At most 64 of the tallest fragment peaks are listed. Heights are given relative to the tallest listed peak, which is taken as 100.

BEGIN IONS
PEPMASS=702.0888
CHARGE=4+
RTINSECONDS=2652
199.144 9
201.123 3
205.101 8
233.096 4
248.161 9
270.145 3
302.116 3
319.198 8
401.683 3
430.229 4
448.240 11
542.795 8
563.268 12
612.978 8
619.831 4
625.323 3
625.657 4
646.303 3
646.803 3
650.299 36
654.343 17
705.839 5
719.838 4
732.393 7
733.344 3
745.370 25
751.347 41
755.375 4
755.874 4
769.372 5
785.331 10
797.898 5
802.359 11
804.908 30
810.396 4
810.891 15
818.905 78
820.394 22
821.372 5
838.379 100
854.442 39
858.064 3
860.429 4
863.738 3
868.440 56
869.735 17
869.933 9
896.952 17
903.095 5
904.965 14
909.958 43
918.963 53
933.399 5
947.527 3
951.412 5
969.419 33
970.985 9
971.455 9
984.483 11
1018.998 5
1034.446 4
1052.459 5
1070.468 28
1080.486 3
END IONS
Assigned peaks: 838.379 (y8) | 818.905 (b15^2) | 868.440 (b16^2) | 918.963 (b17^2) | 909.958 (b17-18^2) | 751.347 (y7) | 650.299 (y6) | 969.419 (y9) | 1070.468 (y10) | 745.370 (b14^2) | 869.735 (y24^3) | 563.268 (y5) | 448.240 (y4) | 984.483 (b18^2) | 199.144 (b2) | 248.161 (y2) | 612.978 (b17^3) | 319.198 (y3) | 205.101 (internal TM-28) | 1052.459 (y10-18) | 951.412 (y9-18) | 1018.998 (b19-18^2) | 233.096 (internal TM) | 810.396 (b15-17^2) | 430.229 (y4-18) | 733.344 (y7-18) | 201.123 (internal VT)
Suggested sequence: VVTNARSPGARC(cam)YGFVTMSTSDEATK (highly likely)
Monoisotopic mass: 2804.3222 Da
Bonds covered: 12 of 25
Protein: Scaffold attachment factor B2 (SAFB2, Q14151)
Position in protein: 438-463
Observed mass: 2804.326 Da
Residues whose order the peaks leave open: T3-G14, T25-K26

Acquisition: Organism(s): Homo sapiens. Conditions of this sample: strain: U2OS; treatment: untreated; time: 0 h; extract: His10-SUMO-2 conjugate purification (denaturing). The enzyme used for digestion was trypsin. These are HCD spectra.